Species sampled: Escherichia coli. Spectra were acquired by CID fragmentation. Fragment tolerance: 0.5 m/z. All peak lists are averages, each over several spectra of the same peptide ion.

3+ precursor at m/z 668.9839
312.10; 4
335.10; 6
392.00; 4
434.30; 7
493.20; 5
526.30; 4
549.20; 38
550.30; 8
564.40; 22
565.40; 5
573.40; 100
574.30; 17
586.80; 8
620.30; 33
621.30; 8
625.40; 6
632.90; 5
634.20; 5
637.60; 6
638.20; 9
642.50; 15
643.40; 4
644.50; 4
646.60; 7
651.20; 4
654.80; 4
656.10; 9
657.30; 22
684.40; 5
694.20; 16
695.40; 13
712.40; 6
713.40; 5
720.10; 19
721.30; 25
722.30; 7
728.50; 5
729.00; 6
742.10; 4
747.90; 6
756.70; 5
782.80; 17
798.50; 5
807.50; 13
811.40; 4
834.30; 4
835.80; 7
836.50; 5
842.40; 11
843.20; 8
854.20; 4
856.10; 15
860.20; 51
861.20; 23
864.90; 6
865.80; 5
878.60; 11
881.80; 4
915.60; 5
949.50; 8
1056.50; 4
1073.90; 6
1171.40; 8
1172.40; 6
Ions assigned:
573.40  y_10++
860.20  b_7
549.20  y_4
620.30  y_5
721.30  y_6
861.20  b_7 iso1
564.40  y_10-H2O++
720.10  b_13-H2O++
856.10  y_15-H2O++
807.50  y_14++
842.40  b_7-H2O
656.10  b_5
1171.40  b_10
550.30  y_4 iso1
621.30  y_5 iso1
949.50  y_8
434.30  y_3
722.30  y_6 iso1
335.10  y_2
1172.40  b_10 iso1
864.90  y_15++
729.00  b_13++
493.20  b_4
834.30  y_7
392.00  b_3
1056.50  b_9
Top candidate: LYDTYGFPVDLTADVC[+57.0215]R (secure, 99%)
Chemical formula: C90H133N21O29S
Calculated monoisotopic mass: 2003.9299 Da
Matched intensity: 62%
Source protein: Alanine--tRNA ligase (alaS, P00957)
Taxon: Escherichia coli